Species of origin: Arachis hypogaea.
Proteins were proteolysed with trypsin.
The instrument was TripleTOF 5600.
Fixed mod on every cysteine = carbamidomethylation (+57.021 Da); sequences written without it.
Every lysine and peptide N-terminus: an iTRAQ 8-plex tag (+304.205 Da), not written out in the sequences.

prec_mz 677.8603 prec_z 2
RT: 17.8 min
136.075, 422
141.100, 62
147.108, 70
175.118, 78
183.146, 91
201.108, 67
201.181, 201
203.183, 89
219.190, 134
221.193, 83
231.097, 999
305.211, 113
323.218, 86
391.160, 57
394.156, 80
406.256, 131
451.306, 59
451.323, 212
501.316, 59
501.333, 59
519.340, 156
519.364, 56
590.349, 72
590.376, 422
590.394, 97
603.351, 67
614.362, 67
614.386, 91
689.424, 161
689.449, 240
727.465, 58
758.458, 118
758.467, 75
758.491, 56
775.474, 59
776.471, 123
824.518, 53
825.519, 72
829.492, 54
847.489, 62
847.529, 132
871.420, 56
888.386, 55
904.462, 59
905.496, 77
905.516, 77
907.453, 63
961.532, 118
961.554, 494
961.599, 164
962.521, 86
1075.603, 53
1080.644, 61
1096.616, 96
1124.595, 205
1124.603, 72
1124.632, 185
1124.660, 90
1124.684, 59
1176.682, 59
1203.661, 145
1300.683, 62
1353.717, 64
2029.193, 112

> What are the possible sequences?
TLAVSANYPD (99%)

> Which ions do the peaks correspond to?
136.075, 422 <Y immonium>
141.100, 62 <none>
147.108, 70 <none>
175.118, 78 <none>
183.146, 91 <none>
201.108, 67 <none>
201.181, 201 <none>
203.183, 89 <none>
219.190, 134 <none>
221.193, 83 <none>
231.097, 999 <y2>
305.211, 113 <cleaved tag>
323.218, 86 <none>
391.160, 57 <none>
394.156, 80 <y3>
406.256, 131 <b1>
451.306, 59 <none>
451.323, 212 <none>
501.316, 59 <none>
501.333, 59 <b2-H2O>
519.340, 156 <b2>
519.364, 56 <none>
590.349, 72 <none>
590.376, 422 <b3>
590.394, 97 <none>
603.351, 67 <none>
614.362, 67 <none>
614.386, 91 <none>
689.424, 161 <none>
689.449, 240 <b4>
727.465, 58 <none>
758.458, 118 <none>
758.467, 75 <b5-H2O>
758.491, 56 <none>
775.474, 59 <none>
776.471, 123 <b5>
824.518, 53 <none>
825.519, 72 <none>
829.492, 54 <b6-H2O>
847.489, 62 <none>
847.529, 132 <b6>
871.420, 56 <none>
888.386, 55 <none>
904.462, 59 <none>
905.496, 77 <none>
905.516, 77 <none>
907.453, 63 <none>
961.532, 118 <none>
961.554, 494 <b7>
961.599, 164 <none>
962.521, 86 <none>
1075.603, 53 <none>
1080.644, 61 <none>
1096.616, 96 <a8>
1124.595, 205 <none>
1124.603, 72 <none>
1124.632, 185 <b8>
1124.660, 90 <none>
1124.684, 59 <none>
1176.682, 59 <none>
1203.661, 145 <b9-H2O>
1300.683, 62 <none>
1353.717, 64 <none>
2029.193, 112 <none>

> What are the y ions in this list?
y2 and y3.

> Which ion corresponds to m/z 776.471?
mz=776.471; ion=b5; description=the first 5 residues (TLAVS), charge 1+